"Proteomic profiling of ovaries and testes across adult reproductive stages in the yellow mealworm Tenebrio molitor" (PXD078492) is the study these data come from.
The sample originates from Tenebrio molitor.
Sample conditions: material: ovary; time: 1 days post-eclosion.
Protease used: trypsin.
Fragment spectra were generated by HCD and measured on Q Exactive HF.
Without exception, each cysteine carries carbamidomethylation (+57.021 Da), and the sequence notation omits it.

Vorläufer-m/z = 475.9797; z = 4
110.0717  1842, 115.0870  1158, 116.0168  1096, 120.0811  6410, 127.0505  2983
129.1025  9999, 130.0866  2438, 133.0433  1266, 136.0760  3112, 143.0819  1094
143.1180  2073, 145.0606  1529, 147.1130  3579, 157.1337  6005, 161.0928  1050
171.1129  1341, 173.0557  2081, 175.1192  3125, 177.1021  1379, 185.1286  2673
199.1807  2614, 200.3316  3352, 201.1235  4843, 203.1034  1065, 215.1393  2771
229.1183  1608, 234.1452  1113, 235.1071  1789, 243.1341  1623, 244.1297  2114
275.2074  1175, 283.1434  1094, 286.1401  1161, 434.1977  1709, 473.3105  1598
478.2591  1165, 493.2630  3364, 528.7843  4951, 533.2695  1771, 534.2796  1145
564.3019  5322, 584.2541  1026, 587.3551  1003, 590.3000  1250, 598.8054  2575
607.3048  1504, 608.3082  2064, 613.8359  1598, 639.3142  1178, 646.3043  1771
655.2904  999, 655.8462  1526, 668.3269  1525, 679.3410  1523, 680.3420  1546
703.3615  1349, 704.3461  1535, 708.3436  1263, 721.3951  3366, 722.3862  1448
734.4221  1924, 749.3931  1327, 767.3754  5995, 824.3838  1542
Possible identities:
  GDLGDGCVAAGGHFNPTKK (prob. 99%)
Mods: only the fixed ones
Elemental formula: C80H125N25O27S
Calculated mass: 1899.8897 Da
Explained intensity: 36%
Organism: Tenebrio molitor
Neutral mass: 1899.890 Da
Residues whose order the peaks leave open: G1-D2, G4-C7, G11-H13, P16-T17
Peak labels: y1-H2O+ = 129.1025 | imm(F) = 120.0811 | y11++ = 564.3019 | y10++ = 528.7843 | y1+ = 147.1130 | y9++ = 493.2630 | y1-NH3+ = 130.0866 | b2+ = 173.0557 | y6+ = 734.4221 | imm(H) = 110.0717 | y4+ = 473.3105 | y12++ = 613.8359 | a2+ = 145.0606 | imm(C(cam)) = 133.0433 | y2+ = 275.2074 | b3+ = 286.1401 | b13++ = 584.2541 | y5+ = 587.3551